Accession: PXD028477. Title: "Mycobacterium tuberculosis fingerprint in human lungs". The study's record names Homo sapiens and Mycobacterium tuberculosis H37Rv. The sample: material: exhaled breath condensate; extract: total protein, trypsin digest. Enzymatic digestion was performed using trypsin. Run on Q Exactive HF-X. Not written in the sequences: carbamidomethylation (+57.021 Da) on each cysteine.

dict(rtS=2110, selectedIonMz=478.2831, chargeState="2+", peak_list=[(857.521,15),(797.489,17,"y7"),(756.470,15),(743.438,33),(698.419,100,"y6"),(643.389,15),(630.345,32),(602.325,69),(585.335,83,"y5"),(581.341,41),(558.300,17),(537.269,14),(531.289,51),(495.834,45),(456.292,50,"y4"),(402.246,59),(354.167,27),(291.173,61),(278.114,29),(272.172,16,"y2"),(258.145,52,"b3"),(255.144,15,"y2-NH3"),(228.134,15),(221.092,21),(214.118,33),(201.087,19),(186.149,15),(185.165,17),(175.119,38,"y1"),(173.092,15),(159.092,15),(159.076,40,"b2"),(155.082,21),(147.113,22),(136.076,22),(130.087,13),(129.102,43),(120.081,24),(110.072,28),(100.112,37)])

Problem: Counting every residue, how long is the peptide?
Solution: 9 residues in total.

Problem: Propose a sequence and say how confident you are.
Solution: {"TGVIEALPR": 0.99}